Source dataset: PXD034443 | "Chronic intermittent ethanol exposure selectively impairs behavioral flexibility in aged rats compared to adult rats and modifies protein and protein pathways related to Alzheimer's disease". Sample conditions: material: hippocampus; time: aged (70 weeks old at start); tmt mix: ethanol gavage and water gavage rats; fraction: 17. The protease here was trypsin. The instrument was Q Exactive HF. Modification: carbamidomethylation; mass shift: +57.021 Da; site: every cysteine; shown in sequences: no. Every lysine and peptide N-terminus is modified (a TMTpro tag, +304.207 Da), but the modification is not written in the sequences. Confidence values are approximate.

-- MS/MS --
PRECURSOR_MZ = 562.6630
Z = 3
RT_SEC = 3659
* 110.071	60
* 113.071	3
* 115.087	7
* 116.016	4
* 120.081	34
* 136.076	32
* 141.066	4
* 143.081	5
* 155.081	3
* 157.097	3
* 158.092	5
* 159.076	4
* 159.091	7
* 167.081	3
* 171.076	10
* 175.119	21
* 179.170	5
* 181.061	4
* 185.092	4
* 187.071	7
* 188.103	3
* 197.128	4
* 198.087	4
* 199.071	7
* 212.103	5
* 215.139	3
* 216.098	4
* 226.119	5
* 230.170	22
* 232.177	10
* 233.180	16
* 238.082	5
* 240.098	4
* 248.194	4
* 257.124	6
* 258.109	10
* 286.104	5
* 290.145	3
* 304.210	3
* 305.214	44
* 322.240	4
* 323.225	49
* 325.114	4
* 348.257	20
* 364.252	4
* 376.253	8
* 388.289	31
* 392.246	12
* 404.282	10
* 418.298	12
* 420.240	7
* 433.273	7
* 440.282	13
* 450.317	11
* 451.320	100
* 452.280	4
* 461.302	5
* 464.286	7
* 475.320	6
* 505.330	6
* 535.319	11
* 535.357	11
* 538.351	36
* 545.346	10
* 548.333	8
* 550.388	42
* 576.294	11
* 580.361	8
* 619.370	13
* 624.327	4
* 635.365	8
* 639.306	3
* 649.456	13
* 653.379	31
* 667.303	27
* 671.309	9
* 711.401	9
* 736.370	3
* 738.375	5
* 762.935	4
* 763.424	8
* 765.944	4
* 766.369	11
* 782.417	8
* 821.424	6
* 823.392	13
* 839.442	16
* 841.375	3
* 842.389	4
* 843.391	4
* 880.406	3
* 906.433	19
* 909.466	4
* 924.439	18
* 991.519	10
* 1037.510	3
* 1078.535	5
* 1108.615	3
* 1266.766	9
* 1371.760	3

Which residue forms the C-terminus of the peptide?
Lysine (K)

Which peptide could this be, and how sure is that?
{"DSCVGTLVVK": 0.99}

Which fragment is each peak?
whole tag (305.214), a1 (392.246), b1 (420.240), y1 (451.320), y2 (550.388), a3 (639.306), y3 (649.456), b3 (667.303), a4 (738.375), b4 (766.369), b5 (823.392), b6-H2O (906.433), b6 (924.439)

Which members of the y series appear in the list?
y1, y2 and y3.

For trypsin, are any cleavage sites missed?
Zero.